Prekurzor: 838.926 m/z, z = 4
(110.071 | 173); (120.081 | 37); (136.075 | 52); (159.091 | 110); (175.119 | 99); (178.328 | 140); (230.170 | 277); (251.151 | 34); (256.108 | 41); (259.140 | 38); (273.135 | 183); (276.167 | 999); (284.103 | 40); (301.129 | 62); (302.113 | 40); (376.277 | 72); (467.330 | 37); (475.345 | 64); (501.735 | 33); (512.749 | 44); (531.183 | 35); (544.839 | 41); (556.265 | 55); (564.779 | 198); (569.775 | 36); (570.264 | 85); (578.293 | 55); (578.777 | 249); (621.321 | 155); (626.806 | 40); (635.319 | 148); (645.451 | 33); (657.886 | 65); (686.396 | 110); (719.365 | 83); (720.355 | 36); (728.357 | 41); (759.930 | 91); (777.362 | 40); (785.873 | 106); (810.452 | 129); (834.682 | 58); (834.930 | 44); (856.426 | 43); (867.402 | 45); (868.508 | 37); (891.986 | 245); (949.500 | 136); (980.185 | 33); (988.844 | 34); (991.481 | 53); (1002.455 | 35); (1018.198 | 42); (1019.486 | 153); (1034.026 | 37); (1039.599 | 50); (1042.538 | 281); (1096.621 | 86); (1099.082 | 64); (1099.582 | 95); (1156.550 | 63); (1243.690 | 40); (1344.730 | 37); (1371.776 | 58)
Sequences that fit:
  NWDDMK[+229.1629]HLWDYTFGPEK[+229.1629]LNIDTR	99%
Theoretical neutral mass: 3351.6752 Da
Explained intensity: 78%
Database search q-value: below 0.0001
Observed mass: 3351.675 Da
Stretches of unproven order: N1-W2, M5-K6, P15-E16, K17-D21
Fragment matches: 175.119: y1, 276.167: y2, 544.839: y7^2, 657.886: y9^2, 1371.776: y10, 686.396: y10^2, 759.930: y11^2, 810.452: y12^2, 891.986: y13^2, 949.500: y14^2, 1042.538: y15^2, 1099.082: y16^2, 1018.198: y21^3, 301.129: b2, 531.183: b4, 1019.486: b6, 1156.550: b7, 578.777: b7^2, 635.319: b8^2, 728.357: b9^2, 785.873: b10^2, 867.402: b11^2, 259.140: y2-NH3, 1034.026: y15-NH3^2, 284.103: b2-NH3, 1002.455: b6-NH3, 501.735: b6-NH3^2, 569.775: b7-H2O^2, 570.264: b7-NH3^2, 626.806: b8-NH3^2, 777.362: b10-NH3^2, 273.135: a2, 834.682: precursor-NH3^4, 251.151: internal-HL, 302.113: internal-WD, 719.365: internal-DDMK[+229.1629], 110.071: imm H, 120.081: imm F, 136.075: imm Y, 159.091: imm W, 230.170: intact tag, 834.930: precursor-NH3^4 M+1, 1099.582: y16^2 M+1

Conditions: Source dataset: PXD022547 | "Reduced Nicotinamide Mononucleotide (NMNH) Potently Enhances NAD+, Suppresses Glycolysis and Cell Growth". The sample originates from Homo sapiens. Protein cleavage by trypsin. Data were collected with HCD fragmentation on Orbitrap Fusion Lumos.